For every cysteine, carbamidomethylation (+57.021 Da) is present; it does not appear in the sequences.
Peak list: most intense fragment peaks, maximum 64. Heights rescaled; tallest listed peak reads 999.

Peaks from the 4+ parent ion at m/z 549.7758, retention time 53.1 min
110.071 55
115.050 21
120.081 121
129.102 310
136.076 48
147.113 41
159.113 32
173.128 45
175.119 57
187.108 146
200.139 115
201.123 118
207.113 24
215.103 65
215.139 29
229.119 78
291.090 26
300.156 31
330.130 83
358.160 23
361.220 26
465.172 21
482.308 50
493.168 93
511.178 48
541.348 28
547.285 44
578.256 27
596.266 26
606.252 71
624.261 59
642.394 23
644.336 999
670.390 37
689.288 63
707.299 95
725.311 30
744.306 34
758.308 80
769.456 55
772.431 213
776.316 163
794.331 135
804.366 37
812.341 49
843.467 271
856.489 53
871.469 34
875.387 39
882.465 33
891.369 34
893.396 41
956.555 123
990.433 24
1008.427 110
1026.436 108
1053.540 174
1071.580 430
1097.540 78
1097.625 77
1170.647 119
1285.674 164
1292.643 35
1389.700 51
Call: EDEHLTSVDVDIAKPGESVR
Match confidence: 99%
Also possible: none found
Mods: none; Chemical formula: C92H150N26O36; Precursor error: +1.6 ppm; Backbone bonds with an ion: 14 of 19; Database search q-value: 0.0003; Measured neutral mass: 2195.074 Da
Labelled peaks:
  644.336 y6
  1071.580 y10
  843.467 y8
  772.431 y7
  1285.674 y12
  187.108 int SV
  794.331 b7-H2O
  956.555 y9
  1170.647 y11
  201.123 int DI-CO
  200.139 int AK
  1008.427 b9-H2O
  1026.436 b9
  707.299 b6-H2O
  493.168 b4-H2O
  330.130 int DVD
  229.119 int DI
  606.252 b5-H2O
  215.103 int VD
  624.261 b5
  175.119 y1
  110.071 immonium H
  812.341 b7
  511.178 b4
  547.285 y5
  893.396 b8-H2O
  159.113 int SV-CO
  300.156 int DIA
  725.311 b6
  215.139 int LT
  361.220 y3
  596.266 a5

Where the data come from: Protein cleavage by trypsin. Which instrument? Orbitrap Exploris 480.